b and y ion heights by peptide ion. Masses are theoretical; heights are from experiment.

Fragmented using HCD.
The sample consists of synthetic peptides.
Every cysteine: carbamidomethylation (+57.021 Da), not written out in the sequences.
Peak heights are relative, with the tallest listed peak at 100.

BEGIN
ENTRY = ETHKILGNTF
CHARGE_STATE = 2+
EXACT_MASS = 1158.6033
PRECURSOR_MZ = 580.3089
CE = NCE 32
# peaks
166.09|100 = y1
231.10|7 = b2
267.13|88 = y2
368.16|20 = b3
390.22|4 = b7^2+
447.25|6 = b8^2+
465.26|28 = y8^2+
496.25|29 = b4
497.77|13 = b9^2+
515.79|12 = y9^2+
551.28|11 = y5
609.34|42 = b5
722.42|33 = b6
779.44|16 = b7
792.46|28 = y7
893.48|23 = b8
929.52|17 = y8
994.53|7 = b9
END

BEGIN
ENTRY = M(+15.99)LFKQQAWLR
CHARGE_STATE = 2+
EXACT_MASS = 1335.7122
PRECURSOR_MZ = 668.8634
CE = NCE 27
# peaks
175.12|25 = y1
261.13|38 = b2
288.20|12 = y2
408.20|50 = b3
465.27|12 = y7^2+
474.28|12 = y3
538.80|62 = y8^2+
545.32|25 = y4
673.38|50 = y5
801.44|100 = y6
929.53|62 = y7
1076.60|50 = y8
END

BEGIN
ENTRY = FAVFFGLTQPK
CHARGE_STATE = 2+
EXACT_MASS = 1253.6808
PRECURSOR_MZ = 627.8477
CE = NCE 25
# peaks
147.11|3 = y1
219.11|55 = b2
244.17|18 = y2
318.18|48 = b3
465.25|21 = b4
469.26|7 = y8^2+
473.27|10 = y4
518.79|11 = y9^2+
586.36|8 = y5
612.32|15 = b5
643.38|100 = y6
782.42|2 = b7
790.45|75 = y7
937.51|88 = y8
1011.53|7 = b9
1036.58|27 = y9
1107.62|7 = y10
END